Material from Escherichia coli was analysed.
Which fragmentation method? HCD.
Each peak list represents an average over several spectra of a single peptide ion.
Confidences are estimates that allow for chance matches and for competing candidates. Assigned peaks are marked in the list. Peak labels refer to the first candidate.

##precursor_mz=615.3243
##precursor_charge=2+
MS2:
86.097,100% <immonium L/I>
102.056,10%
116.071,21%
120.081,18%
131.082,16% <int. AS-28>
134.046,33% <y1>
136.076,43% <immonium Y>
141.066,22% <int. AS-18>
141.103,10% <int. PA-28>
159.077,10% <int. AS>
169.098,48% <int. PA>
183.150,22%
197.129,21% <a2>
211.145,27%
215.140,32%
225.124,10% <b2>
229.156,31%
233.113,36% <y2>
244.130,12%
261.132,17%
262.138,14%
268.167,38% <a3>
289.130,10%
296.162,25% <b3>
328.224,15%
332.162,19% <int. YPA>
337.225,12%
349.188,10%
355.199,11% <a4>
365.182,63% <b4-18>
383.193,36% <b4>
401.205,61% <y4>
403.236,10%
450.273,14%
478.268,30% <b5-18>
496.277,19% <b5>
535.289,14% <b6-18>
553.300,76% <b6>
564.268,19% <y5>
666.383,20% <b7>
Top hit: Q[-17.0265]IASLGIYPAVD
P(correct): 99%
Molecular formula: C57H88N12O18 | Theoretical neutral mass: 1228.6340 Da | Share of listed intensity explained: 74% | Bonds covered: 9 of 11 | Source protein: ATP synthase subunit beta (atpD, P0ABB4) | Location: 325-336 | Species: Escherichia coli | Order not shown by the fragments: Q1-I2, P9-A10